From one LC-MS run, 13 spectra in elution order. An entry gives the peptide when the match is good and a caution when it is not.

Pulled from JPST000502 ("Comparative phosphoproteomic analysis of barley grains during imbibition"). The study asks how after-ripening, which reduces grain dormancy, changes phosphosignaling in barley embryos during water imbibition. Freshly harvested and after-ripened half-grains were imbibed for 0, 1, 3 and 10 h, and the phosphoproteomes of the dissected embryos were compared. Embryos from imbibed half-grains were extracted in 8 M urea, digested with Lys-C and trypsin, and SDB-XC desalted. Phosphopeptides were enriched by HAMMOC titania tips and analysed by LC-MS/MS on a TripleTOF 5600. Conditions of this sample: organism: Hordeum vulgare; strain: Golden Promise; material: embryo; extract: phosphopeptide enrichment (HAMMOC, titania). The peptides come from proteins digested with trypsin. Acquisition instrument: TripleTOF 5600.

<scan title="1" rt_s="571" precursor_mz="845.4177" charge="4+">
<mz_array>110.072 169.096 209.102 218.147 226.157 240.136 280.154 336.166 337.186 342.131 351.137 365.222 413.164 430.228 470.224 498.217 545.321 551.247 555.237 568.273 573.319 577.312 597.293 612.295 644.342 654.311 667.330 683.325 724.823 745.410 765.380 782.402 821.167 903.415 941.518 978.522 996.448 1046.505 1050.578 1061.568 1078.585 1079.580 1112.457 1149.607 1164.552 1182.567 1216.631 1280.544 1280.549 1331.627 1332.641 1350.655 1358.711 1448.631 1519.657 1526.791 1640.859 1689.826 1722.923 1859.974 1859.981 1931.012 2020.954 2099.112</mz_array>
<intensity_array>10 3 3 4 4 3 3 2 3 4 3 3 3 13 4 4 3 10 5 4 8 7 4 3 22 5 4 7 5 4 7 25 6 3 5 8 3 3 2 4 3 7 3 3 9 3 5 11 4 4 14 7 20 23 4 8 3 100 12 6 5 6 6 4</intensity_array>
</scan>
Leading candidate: KPEDAAAVPVTHAAPAPVHAPAPAAEEVSS[+79.9663]PDAK
Conf.: 80%
Also possible: KPEDAAAVPVTHAAPAPVHAPAPAAEEVS[+79.9663]SPDAK, 20%
The fragments leave the site open.
Fragment ions, taking the likeliest candidate: 110.072 (imm H), 169.096 (b3-H2O(2+)), 209.102 (HA internal), 218.147 (y2), 226.157 (b2), 240.136 (AAP internal), 337.186 (b3-H2O), 342.131 (PED internal), 413.164 (PEDA internal), 430.228 (y4), 470.224 (b4), 498.217 (PAAEE internal), 555.237 (PEDAAA internal), 577.312 (PVTHAA internal), 612.295 (b6), 644.342 (b13(2+)), 683.325 (b7), 724.823 (y14(2+)), 765.380 (b8-NH3), 782.402 (b8), 978.522 (b10), 1046.505 (y21(2+)), 1061.568 (b11-H2O), 1079.580 (b11), 1112.457 (y10), 1182.567 (y12-H3PO4), 1216.631 (b12), 1280.544 (y12), 1350.655 (y14-H3PO4), 1358.711 (b14), 1448.631 (y14), 1519.657 (y15), 1526.791 (b16), 1689.826 (precursor(2+)), 1722.923 (b18), 1859.974 (b19), 1931.012 (b20), 2020.954 (y20), 2099.112 (b22)

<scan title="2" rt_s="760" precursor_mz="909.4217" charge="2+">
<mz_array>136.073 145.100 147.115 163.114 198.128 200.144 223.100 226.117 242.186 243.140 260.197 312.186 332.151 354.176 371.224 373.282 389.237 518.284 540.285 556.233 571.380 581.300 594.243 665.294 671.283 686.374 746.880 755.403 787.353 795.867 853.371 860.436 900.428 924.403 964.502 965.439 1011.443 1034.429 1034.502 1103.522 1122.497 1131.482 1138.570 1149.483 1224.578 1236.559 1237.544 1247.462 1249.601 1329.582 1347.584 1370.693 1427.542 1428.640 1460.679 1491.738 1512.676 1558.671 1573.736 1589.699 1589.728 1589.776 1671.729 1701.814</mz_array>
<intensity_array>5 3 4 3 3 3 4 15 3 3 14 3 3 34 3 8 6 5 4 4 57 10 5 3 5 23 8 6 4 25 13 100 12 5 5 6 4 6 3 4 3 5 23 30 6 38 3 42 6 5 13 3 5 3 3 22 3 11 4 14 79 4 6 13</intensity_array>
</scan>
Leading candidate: YSVEDSQRS[+79.9663]DPTLLK
Conf.: 70%
Also possible: YSVEDS[+79.9663]QRSDPTLLK, 20%
The fragments leave the site open.
Fragment ions, taking the likeliest candidate: 136.073 (imm Y), 147.115 (y1), 242.186 (y2-H2O), 260.197 (y2), 373.282 (y3), 571.380 (y5), 594.243 (b5), 860.436 (precursor-H3PO4(2+)), 900.428 (precursor-H2O(2+)), 965.439 (b8), 1149.483 (b10-H3PO4), 1247.462 (b10), 1347.584 (b12-H3PO4), 1370.693 (y12-H3PO4), 1427.542 (b12-H2O), 1460.679 (b13-H3PO4), 1558.671 (b13), 1573.736 (b14-H3PO4), 1671.729 (b14)
Likely also present: NLPQQPQSAS[+79.9663]PAEELK, charge 2, m/z 908.93; its peaks: 518.284 (y4), 686.374 (y6), 853.371 (y7), 1011.443 (y9), 1131.482 (b10), 1236.559 (y11), 1589.728 (y14)

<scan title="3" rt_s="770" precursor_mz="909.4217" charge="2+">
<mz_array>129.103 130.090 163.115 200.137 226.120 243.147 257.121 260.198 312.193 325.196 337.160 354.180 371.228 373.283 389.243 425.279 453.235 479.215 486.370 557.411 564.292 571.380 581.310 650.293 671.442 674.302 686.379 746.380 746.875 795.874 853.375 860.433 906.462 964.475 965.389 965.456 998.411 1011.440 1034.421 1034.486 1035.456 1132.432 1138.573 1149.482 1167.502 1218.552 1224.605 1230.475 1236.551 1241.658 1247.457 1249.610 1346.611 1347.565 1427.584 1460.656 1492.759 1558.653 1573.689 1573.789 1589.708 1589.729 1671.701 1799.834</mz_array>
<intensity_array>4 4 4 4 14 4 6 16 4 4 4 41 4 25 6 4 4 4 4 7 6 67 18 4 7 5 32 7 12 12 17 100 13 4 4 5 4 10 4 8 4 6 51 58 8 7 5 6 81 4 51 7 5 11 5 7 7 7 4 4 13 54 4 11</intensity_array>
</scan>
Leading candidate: YSVEDS[+79.9663]QRSDPTLLK
Conf.: 70%
Also possible: YSVEDSQRS[+79.9663]DPTLLK, 20%
The fragments leave the site open.
Fragment ions, taking the likeliest candidate: 129.103 (y1-H2O), 260.198 (y2), 312.193 (PTL internal), 373.283 (y3), 425.279 (PTLL internal), 479.215 (b4), 571.380 (y5), 674.302 (b12-H3PO4(2+)), 860.433 (precursor-H3PO4(2+)), 1132.432 (b9), 1149.482 (b10-H3PO4), 1224.605 (y10), 1241.658 (y11-H3PO4), 1247.457 (b10), 1347.565 (b12-H3PO4), 1460.656 (b13-H3PO4), 1558.653 (b13)
Likely also present: NLPQQPQSAS[+79.9663]PAEELK, charge 2, m/z 908.93; its peaks: 389.243 (y3), 686.379 (y6), 853.375 (y7), 1011.440 (y9), 1236.551 (y11), 1589.729 (y14)

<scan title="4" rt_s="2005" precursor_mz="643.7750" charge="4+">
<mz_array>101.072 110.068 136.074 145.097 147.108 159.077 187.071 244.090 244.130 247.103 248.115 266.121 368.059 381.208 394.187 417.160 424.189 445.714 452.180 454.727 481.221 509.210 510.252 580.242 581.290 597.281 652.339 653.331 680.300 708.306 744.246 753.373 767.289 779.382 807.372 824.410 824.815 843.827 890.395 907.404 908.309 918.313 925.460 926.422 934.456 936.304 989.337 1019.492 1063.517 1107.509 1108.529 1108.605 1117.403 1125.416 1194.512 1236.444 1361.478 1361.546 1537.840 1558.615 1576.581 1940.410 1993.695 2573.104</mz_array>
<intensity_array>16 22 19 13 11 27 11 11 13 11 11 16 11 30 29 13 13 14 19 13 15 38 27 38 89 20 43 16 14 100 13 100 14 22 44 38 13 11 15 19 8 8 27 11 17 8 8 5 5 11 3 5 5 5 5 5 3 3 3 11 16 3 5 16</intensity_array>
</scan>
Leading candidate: DAGAHGAQAT[+79.9663]AEGTEEATATAAEYAK
Conf.: 90%
Also possible: DAGAHGAQATAEGT[+79.9663]EEATATAAEYAK, 10%
The fragments leave the site open.
Calculated mass: 2571.0762 Da; Explained intensity: 65%; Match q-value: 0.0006
Fragment ions, taking the likeliest candidate: 110.068 (imm H), 136.074 (imm Y), 159.077 (a2), 187.071 (b2), 244.090 (b3), 244.130 (ATA internal), 266.121 (GAH internal), 381.208 (y3), 417.160 (EGTE internal), 424.189 (a5), 452.180 (b5), 454.727 (y9-NH3(2+)), 509.210 (b6), 510.252 (y4), 580.242 (b7), 581.290 (y5), 652.339 (y6), 708.306 (b8), 753.373 (y7), 807.372 (y8-NH3), 824.410 (y8), 925.460 (y9), 1107.509 (y11-H2O), 1108.529 (y11-NH3), 1576.581 (b16)

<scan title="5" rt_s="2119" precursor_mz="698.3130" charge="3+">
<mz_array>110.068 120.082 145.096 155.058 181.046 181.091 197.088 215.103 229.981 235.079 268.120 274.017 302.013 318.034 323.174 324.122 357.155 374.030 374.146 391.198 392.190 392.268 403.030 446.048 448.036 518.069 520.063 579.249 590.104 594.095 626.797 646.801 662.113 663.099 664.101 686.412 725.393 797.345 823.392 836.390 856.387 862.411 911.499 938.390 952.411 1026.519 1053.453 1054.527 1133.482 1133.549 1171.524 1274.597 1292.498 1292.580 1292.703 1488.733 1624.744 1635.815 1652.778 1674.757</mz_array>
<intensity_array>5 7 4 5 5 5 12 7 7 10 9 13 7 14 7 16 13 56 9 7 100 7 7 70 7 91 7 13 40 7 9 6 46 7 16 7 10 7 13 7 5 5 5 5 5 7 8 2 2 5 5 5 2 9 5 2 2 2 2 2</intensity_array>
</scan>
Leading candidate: [+42.0106]-ATADGQSQPAATEPFPS[+79.9663]PAK
Conf.: 90%
Calculated mass: 2091.9150 Da; Explained intensity: 11%; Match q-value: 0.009
Fragment ions: 120.082 (imm F), 197.088 (b2-H2O), 215.103 (b2), 579.249 (y5), 646.801 (y12(2+)), 725.393 (y7-H3PO4), 952.411 (y8), 1026.519 (y10-H3PO4), 1053.453 (y9), 1292.580 (y12), 1674.757 (y16-H2O)

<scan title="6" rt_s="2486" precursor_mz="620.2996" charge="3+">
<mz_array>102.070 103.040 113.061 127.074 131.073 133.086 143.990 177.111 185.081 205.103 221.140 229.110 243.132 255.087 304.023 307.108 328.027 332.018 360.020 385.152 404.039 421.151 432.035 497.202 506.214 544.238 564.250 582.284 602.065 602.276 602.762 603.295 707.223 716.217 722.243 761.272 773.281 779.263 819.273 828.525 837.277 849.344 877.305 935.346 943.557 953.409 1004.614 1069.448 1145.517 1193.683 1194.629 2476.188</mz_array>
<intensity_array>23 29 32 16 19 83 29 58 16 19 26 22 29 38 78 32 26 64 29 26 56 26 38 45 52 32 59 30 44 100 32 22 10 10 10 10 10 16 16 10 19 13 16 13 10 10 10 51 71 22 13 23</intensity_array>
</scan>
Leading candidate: unknown

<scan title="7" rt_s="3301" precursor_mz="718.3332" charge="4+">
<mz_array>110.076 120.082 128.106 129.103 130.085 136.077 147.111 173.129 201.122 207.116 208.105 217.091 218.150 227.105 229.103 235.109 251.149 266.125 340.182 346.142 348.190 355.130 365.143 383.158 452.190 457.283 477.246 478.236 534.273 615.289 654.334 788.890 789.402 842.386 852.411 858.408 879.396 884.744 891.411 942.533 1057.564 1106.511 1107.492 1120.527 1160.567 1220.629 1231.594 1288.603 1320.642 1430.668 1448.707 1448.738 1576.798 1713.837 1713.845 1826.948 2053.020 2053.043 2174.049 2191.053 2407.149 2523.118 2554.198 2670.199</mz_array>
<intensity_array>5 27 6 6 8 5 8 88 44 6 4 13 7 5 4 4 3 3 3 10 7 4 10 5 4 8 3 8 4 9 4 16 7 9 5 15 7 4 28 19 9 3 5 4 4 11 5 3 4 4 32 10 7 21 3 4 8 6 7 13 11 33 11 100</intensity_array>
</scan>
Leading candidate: TVFSESS[+79.9663]PELHGAPMYDSERIPAAAK
Conf.: 55%
Also possible: TVFSES[+79.9663]SPELHGAPMYDSERIPAAAK, 20%; TVFS[+79.9663]ESSPELHGAPMYDSERIPAAAK, 20%
The fragments leave the site open.
Fragment ions, taking the likeliest candidate: 120.082 (imm F), 129.103 (y1-H2O), 130.085 (y1-NH3), 136.077 (imm Y), 147.111 (y1), 173.129 (a2), 201.122 (b2), 218.150 (y2), 235.109 (FS internal), 251.149 (LH internal), 266.125 (HGA internal), 348.190 (b3), 457.283 (y5), 477.246 (PELH internal), 788.890 (y15(2+)), 942.533 (y9), 1057.564 (y10), 1220.629 (y11), 1448.707 (y13), 1576.798 (y15), 1713.837 (y16), 1826.948 (y17), 2053.020 (y19), 2523.118 (y23), 2670.199 (y24)

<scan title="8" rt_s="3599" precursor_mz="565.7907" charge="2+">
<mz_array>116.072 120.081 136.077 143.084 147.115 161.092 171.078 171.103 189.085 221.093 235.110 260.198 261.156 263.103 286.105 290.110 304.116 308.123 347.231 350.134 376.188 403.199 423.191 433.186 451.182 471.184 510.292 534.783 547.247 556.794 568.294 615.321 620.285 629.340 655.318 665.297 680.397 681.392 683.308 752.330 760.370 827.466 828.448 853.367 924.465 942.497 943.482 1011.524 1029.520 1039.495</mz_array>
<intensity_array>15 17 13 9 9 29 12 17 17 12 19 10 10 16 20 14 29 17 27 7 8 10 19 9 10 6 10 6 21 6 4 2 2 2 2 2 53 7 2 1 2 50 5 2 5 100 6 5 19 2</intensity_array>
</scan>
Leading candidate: TSDFLGYSIK
Conf.: 99%
Calculated mass: 1129.5655 Da; Explained intensity: 72%; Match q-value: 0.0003
Fragment ions: 120.081 (imm F), 136.077 (imm Y), 147.115 (y1), 161.092 (a2), 171.078 (b2-H2O), 189.085 (b2), 221.093 (GY internal), 260.198 (y2), 263.103 (DF internal), 286.105 (b3-H2O), 304.116 (b3), 308.123 (GYS internal), 347.231 (y3), 350.134 (SDF internal), 376.188 (DFL internal), 451.182 (b4), 510.292 (y4), 556.794 (precursor-H2O(2+)), 680.397 (y6), 827.466 (y7), 853.367 (b8-H2O), 924.465 (y8-H2O), 942.497 (y8), 1011.524 (y9-H2O), 1029.520 (y9)

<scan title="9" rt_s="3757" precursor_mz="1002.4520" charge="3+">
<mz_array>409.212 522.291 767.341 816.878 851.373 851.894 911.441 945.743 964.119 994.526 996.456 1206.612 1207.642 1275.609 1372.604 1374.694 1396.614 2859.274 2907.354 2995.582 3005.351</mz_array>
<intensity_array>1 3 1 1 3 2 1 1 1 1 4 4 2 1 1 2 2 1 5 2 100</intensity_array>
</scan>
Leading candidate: GLTGTSKDEFESSGHVS[+79.9663]PDNSSALLFDK
Conf.: 90%
Calculated mass: 3004.3339 Da; Explained intensity: 90%; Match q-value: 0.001
Fragment ions: 409.212 (y3), 522.291 (y4), 767.341 (b15(2+)), 816.878 (b16(2+)), 851.373 (b17-H3PO4(2+)), 945.743 (y26(3+)), 994.526 (y9), 996.456 (precursor-H2O(3+)), 1206.612 (y11), 1275.609 (y12-H3PO4), 1372.604 (b26(2+)), 1374.694 (y13-H3PO4), 1396.614 (b14), 2859.274 (b27), 3005.351 (precursor)

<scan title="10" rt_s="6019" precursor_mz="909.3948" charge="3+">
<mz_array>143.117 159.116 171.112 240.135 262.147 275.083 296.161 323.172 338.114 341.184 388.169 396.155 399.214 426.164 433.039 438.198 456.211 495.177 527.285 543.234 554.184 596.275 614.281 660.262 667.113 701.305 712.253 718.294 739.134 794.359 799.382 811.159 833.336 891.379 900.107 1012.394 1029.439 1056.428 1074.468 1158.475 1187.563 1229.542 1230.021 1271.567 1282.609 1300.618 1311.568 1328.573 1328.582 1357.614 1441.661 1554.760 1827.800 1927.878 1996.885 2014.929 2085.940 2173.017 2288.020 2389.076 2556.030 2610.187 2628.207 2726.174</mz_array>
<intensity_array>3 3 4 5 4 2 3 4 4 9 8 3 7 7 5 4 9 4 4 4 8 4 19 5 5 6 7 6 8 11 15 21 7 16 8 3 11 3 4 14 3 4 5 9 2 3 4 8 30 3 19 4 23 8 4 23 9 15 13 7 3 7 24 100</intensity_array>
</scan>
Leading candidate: GIS[+79.9663]TDSASVNC[+57.0215]LLGLEDDNASQHSR
Conf.: 95%
Calculated mass: 2725.1651 Da; Explained intensity: 65%; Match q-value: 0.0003
Fragment ions: 143.117 (a2), 171.112 (b2), 240.135 (b3-H3PO4), 262.147 (y2), 275.083 (NC[+57.0215] internal), 338.114 (b3), 341.184 (b4-H3PO4), 399.214 (y3), 456.211 (b5-H3PO4), 543.234 (b6-H3PO4), 554.184 (b5), 614.281 (b7-H3PO4), 701.305 (b8-H3PO4), 712.253 (b7), 799.382 (y7), 1012.394 (b10), 1029.439 (y9), 1074.468 (b11-H3PO4), 1158.475 (y10), 1229.542 (y23-H3PO4(2+)), 1271.567 (y11), 1300.618 (b13-H3PO4), 1311.568 (y12-NH3), 1328.582 (y12), 1441.661 (y13), 1554.760 (y14), 1927.878 (y17), 1996.885 (y18-H2O), 2014.929 (y18), 2085.940 (y19), 2173.017 (y20), 2288.020 (y21), 2389.076 (y22), 2556.030 (y23), 2726.174 (precursor)

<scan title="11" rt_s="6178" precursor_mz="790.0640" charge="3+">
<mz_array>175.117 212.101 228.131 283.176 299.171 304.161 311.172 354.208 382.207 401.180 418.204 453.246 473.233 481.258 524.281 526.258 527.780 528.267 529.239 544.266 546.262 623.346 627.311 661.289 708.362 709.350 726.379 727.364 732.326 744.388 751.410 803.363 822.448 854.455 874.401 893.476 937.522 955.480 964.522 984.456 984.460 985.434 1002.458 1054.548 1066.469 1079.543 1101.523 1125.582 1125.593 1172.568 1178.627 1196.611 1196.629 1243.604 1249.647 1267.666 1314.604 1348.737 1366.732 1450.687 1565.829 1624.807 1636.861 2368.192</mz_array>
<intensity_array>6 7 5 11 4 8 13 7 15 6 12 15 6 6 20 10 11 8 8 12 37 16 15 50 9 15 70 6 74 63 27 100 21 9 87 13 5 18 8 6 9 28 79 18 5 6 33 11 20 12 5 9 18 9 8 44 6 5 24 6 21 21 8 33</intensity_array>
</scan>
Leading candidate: ATGSNLTVPGGVAAAVQAAADQNER
Conf.: 99%
Calculated mass: 2367.1779 Da; Explained intensity: 80%; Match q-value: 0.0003
Fragment ions: 175.117 (y1), 212.101 (b3-H2O), 299.171 (AVQ internal), 304.161 (y2), 311.172 (VPGG internal), 382.207 (PGGVA internal), 401.180 (y3-NH3), 418.204 (y3), 453.246 (PGGVAA internal), 526.258 (b6-H2O), 529.239 (y4-NH3), 544.266 (b6), 546.262 (y4), 627.311 (b7-H2O), 661.289 (y5), 726.379 (b8-H2O), 727.364 (b8-NH3), 732.326 (y6), 744.388 (b8), 803.363 (y7), 874.401 (y8), 955.480 (b11), 984.456 (y9-H2O), 985.434 (y9-NH3), 1002.458 (y9), 1054.548 (b12), 1101.523 (y10), 1125.593 (b13), 1172.568 (y11), 1178.627 (b14-H2O), 1196.629 (b14), 1243.604 (y12), 1249.647 (b15-H2O), 1267.666 (b15), 1366.732 (b16), 1565.829 (b18), 1624.807 (y17), 1636.861 (b19), 2368.192 (precursor)

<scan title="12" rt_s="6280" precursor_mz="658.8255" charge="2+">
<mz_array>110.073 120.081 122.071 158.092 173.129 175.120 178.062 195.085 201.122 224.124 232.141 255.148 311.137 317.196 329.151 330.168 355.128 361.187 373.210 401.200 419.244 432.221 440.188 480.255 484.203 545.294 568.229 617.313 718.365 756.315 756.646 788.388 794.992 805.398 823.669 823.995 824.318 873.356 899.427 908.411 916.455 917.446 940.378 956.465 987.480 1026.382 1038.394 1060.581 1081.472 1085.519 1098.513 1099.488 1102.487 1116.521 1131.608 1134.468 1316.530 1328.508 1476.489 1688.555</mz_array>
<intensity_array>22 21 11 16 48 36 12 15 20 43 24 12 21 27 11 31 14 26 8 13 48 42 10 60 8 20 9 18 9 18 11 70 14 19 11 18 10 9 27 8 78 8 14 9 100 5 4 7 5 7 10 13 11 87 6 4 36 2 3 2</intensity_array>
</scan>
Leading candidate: SLEAQENLAEGR
Conf.: 99%
Calculated mass: 1315.6368 Da; Explained intensity: 54%; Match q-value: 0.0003
Fragment ions: 158.092 (y1-NH3), 173.129 (a2), 175.120 (y1), 201.122 (b2), 232.141 (y2), 330.168 (b3), 361.187 (y3), 373.210 (a4), 401.200 (b4), 432.221 (y4), 545.294 (y5), 788.388 (y7), 899.427 (y8-NH3), 916.455 (y8), 956.465 (b9), 987.480 (y9), 1085.519 (b10), 1098.513 (y10-H2O), 1099.488 (y10-NH3), 1116.521 (y10)

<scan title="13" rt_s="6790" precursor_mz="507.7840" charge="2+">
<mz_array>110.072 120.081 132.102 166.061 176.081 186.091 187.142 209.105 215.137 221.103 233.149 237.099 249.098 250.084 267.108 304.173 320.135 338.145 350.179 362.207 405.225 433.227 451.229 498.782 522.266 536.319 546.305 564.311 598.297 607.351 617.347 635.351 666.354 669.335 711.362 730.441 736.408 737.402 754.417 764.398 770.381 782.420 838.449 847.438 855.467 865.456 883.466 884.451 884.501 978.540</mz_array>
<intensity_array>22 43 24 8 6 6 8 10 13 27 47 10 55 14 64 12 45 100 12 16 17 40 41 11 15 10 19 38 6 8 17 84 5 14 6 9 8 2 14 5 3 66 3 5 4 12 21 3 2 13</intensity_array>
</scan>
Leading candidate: MPGPKGTITI
Conf.: 35%
Also possible: none of these, 65%
Fragment ions: 132.102 (y1), 215.137 (y2-H2O), 233.149 (y2), 433.227 (b9-H2O(2+)), 498.782 (precursor-H2O(2+)), 669.335 (b7), 782.420 (b8), 855.467 (a9), 865.456 (b9-H2O), 883.466 (b9)